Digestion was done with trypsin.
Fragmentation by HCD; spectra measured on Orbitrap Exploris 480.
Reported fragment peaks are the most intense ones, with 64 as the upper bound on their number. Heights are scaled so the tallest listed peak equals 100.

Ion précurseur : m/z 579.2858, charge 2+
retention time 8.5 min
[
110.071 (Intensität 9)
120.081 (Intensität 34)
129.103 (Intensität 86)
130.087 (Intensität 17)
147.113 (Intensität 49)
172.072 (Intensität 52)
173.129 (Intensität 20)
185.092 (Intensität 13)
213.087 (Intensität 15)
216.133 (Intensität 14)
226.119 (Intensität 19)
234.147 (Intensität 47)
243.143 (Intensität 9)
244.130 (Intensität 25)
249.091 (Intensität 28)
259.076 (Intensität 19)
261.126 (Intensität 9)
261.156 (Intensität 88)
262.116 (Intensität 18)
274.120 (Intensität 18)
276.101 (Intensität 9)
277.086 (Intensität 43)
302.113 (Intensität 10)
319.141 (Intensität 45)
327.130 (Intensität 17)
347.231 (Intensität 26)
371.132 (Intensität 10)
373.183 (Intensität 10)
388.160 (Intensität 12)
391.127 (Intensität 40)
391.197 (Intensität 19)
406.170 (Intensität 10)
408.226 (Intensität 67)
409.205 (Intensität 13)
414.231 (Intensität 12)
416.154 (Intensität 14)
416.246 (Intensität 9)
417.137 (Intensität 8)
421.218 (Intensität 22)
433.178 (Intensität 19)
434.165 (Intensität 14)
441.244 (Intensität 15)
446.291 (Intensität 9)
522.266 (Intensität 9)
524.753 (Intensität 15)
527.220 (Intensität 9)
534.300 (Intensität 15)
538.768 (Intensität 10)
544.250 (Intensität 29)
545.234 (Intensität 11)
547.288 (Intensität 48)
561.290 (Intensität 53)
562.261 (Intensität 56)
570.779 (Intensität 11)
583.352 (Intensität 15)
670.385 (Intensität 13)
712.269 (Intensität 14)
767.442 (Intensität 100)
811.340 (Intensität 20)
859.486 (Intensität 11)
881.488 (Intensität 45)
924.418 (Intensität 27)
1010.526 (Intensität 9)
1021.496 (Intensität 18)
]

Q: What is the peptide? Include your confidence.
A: M[Oxidation]ENPSHVISK [99%]

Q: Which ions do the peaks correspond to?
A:
767.442: y7
129.103: y1-H2O
147.113: y1
547.288: prec-CH4SO++
234.147: y2
881.488: y8
277.086: b2
391.127: b3
249.091: a2
924.418: b8
347.231: y3
421.218: internal PSHV
811.340: b7
259.076: b2-H2O
130.087: y1-NH3
327.130: b3-CH4SO
534.300: internal PSHVI
213.087: b2-CH4SO
583.352: y5
441.244: y8++
712.269: b6
216.133: y2-H2O
670.385: y6
570.779: prec-NH3++
406.170: b7++
446.291: y4
110.071: imm(H)
1010.526: y9

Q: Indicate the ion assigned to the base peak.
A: Identity of m/z 767.442: y7 - the last 7 residues (PSHVISK), charge 1+.